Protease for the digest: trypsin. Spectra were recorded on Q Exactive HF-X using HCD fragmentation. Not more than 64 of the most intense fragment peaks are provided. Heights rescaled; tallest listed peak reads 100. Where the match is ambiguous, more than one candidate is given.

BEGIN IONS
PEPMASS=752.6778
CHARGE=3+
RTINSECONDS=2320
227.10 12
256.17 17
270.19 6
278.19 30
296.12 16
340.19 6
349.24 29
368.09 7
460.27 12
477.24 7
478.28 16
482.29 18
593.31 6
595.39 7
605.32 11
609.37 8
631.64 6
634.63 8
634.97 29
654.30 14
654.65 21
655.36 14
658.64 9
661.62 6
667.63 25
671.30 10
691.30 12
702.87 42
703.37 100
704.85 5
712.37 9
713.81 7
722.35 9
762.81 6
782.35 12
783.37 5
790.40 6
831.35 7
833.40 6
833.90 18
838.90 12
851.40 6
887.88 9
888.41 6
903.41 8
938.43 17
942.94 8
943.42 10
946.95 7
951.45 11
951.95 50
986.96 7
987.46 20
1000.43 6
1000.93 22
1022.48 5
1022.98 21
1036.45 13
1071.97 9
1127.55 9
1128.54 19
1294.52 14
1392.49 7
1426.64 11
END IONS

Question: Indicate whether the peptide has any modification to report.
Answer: Yes (a SILAC label on K8, phosphorylation on S11 and a SILAC label on K20).

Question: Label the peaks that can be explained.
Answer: b3 at 256.17, internal PEL at 340.19, y3 at 349.24, y4-18 at 460.27, y4 at 478.28, y5 at 593.31, internal PELHK(+4) at 609.37, y17^3 at 667.63, y18^3 at 691.30, y6 at 722.35, y13^2 at 762.81, y14-98^2 at 782.35, b15-98^2 at 783.37, y14^2 at 831.35, y7-18 at 833.40, y15-98^2 at 838.90, y7 at 851.40, y15^2 at 887.88, y16-98^2 at 903.41, y8 at 938.43, y17-98^2 at 951.95, y18-98^2 at 987.46, y17^2 at 1000.93, y19-98^2 at 1022.98, y18^2 at 1036.45, y19^2 at 1071.97, y12-98 at 1294.52, y12 at 1392.49, y13-98 at 1426.64

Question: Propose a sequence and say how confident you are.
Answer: IAAPELHK(+4)GDS(ph)DSEEDEPTK(+4)
Reliability: 0.95
Alternative assignments: none in contention